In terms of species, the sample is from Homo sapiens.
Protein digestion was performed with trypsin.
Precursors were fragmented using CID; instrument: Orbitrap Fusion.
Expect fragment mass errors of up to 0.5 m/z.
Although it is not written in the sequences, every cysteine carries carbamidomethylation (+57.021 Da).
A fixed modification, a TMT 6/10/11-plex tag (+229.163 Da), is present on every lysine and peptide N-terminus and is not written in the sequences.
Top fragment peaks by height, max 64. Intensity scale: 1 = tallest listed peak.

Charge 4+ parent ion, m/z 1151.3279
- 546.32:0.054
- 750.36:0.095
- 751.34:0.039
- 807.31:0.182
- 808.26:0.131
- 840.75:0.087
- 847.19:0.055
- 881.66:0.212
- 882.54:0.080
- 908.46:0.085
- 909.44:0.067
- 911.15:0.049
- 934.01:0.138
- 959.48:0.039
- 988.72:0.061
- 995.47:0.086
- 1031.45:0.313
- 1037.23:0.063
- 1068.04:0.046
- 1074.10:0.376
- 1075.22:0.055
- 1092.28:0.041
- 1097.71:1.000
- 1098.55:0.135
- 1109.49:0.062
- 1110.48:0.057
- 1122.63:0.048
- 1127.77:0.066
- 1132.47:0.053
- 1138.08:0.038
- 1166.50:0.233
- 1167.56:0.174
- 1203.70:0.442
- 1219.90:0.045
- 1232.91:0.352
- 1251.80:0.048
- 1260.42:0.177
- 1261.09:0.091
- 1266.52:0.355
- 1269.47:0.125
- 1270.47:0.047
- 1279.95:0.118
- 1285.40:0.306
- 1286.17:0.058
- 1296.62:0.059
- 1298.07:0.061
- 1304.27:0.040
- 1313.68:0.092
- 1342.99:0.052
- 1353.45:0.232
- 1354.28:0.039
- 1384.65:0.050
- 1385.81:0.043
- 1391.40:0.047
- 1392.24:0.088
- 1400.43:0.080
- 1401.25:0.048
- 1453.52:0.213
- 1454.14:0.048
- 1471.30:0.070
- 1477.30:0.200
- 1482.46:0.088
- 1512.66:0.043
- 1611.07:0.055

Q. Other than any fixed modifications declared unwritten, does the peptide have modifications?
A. Nope.

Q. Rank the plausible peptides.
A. {"TKKPGAGDTAFPGTGGFSATFDYQQAFGNSTGGFDGQAR": "99%"}

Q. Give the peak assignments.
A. 546.32 is y5, 750.36 is y7, 751.34 is y7+i, 807.31 is y8, 881.66 is b11^2, 908.46 is y9, 934.01 is b22^3, 995.47 is y10, 1097.71 is b26^3, 1109.49 is y11, 1166.50 is y12, 1167.56 is y12+i, 1203.70 is b29^3, 1269.47 is b20^2, 1285.40 is b32^3, 1296.62 is y13-NH3, 1313.68 is y13, 1342.99 is b21^2, 1353.45 is b34^3, 1384.65 is y14, 1385.81 is y14+i, 1400.43 is b22^2, 1512.66 is y15

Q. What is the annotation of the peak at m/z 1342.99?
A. mz=1342.99; ion=b21^2; description=the first 21 residues (TKKPGAGDTAFPGTGGFSATF), charge 2+